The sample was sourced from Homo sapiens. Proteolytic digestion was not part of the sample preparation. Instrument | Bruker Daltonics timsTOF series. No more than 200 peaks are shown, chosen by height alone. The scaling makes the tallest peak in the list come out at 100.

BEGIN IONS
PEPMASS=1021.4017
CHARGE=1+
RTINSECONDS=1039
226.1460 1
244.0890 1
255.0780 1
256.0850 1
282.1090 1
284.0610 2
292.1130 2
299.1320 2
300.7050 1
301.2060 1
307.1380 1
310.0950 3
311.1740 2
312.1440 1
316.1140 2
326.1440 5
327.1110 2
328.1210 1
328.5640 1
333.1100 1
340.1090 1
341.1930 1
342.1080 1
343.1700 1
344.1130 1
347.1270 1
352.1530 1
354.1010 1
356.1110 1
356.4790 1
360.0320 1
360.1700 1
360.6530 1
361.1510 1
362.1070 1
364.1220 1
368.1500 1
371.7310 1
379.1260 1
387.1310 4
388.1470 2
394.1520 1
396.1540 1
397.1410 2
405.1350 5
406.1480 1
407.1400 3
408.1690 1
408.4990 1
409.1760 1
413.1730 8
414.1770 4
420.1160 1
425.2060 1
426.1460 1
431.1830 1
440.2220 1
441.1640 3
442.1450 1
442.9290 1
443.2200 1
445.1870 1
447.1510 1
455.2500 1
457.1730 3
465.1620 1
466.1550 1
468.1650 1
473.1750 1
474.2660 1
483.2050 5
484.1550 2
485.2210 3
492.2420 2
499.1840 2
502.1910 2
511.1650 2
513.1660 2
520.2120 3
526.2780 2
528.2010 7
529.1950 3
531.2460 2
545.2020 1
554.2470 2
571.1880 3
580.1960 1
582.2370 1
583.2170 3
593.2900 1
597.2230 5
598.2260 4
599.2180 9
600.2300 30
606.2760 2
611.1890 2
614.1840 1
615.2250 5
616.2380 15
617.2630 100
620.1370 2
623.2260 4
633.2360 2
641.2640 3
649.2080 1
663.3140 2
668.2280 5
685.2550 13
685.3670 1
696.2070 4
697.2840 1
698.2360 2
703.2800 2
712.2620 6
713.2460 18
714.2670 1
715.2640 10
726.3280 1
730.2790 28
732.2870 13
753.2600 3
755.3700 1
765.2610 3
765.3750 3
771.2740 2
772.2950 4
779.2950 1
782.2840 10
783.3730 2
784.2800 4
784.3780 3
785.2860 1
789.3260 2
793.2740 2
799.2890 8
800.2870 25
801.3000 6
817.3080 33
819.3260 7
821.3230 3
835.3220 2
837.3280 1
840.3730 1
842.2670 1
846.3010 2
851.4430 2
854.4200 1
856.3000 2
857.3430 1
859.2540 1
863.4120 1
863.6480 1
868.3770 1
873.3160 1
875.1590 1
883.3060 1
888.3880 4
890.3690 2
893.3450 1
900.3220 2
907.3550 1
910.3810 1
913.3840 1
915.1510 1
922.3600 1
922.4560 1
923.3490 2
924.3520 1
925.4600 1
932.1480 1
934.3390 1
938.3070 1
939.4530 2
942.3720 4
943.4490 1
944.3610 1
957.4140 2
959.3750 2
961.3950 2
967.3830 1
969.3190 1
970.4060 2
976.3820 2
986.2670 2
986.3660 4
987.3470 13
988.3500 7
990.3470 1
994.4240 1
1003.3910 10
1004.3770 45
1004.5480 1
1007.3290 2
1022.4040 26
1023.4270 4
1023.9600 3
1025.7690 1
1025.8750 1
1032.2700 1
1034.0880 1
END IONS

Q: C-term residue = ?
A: Tryptophan, W.

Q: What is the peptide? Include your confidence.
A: MASDPNNSW (99%)

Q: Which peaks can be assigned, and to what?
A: 520.2120: y4; 617.2630: y5 +P; 732.2870: y6 +D; 819.3260: y7 +S; 890.3690: y8 +A; 405.1350: b4; 502.1910: b5 +P; 616.2380: b6 +N; 730.2790: b7 +N; 817.3080: b8 +S; 600.2300: y5-NH3; 714.2670: y6-H2O; 715.2640: y6-NH3; 801.3000: y7-H2O; 873.3160: y8-NH3; 387.1310: b4-H2O; 599.2180: b6-NH3; 712.2620: b7-H2O; 713.2460: b7-NH3; 799.2890: b8-H2O; 800.2870: b8-NH3; 1003.3910: p-H2O; 1004.3770: p-NH3; 326.1440: internal PNN; 413.1730: internal PNNS; 441.1640: internal DPNN; 414.1770: internal PNNS 13C

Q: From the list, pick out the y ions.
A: y4, y5, y6, y7 and y8.

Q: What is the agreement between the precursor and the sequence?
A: The calculated m/z equals 1021.4044; accordingly, the error equals -2.6 ppm.

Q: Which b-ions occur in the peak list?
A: b4, b5, b6, b7 and b8.